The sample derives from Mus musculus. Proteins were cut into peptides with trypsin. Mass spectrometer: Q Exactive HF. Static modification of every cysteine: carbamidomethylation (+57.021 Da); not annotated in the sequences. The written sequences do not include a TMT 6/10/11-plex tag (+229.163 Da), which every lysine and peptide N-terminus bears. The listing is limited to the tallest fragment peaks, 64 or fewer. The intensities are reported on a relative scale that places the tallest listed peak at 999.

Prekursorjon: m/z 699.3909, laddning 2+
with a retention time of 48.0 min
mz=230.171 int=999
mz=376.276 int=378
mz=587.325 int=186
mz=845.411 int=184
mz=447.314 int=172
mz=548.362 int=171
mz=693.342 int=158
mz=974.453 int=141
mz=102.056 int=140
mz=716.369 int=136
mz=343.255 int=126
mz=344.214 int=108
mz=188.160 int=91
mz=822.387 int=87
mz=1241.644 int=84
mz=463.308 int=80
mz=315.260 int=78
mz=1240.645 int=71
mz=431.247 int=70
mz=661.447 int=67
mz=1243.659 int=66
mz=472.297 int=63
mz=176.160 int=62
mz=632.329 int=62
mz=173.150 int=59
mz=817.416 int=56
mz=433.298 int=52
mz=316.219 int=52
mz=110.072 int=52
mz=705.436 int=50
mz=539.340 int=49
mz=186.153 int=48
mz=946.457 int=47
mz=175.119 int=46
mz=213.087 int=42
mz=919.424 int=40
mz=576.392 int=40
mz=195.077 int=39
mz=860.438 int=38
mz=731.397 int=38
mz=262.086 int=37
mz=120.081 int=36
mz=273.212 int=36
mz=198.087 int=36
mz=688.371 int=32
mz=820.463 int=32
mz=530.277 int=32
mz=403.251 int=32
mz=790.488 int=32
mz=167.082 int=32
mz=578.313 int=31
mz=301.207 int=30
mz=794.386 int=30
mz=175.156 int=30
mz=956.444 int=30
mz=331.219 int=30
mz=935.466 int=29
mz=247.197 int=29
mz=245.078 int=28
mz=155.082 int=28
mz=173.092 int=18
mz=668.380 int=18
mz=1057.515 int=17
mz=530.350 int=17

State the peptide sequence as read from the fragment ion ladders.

From precursor m/z 699.3909 and charge 2+, the neutral mass comes to 1396.767 Da.

y series, C-terminal end first, starting from the mass of water plus a proton (19.018):
y1 376.276: +357.258 = K(+229.16)
y2 463.308: +87.032 = S
y3 576.392: +113.084 = L/I
y4 705.436: +129.044 = E
y5 820.463: +115.027 = D
Gap from the last y ion to MH+: 577.31 = a gap, left open

b series, read from the N-terminus, starting from a proton (1.007):
b1 344.214: +343.207 = N with the terminal +229.16
b2 431.247: +87.033 = S
b3 578.313: +147.066 = F
b4 693.342: +115.029 = D
b5 822.387: +129.045 = E
b6 935.466: +113.079 = L/I
Gap from the last b ion to MH+ - H2O: 444.30 = a gap that may be K(+229.16) + S (this step gives no order)

Record: peptide NSFDELSK, matched; mass 1396.760 Da, calculated. Note that the steps do not separate L from I.

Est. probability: 99%
Explained peaks:
immonium E: 102.056
immonium F: 120.081
tag ion: 230.171
a1: 316.219
b1: 344.214
y1: 376.276
a2: 403.251
b2: 431.247
y2: 463.308
y3: 576.392
b3: 578.313
b4: 693.342
y4: 705.436
a5: 794.386
y5: 820.463
b5: 822.387
b6: 935.466
Probably mixed in: LEDEEEM(ox)NAELTAK (3+), giving y2 447.314, b2 472.297, y3 548.362, b3 587.325, y4 661.447, b4 716.369, y5 790.488, b5 845.411, b6 974.453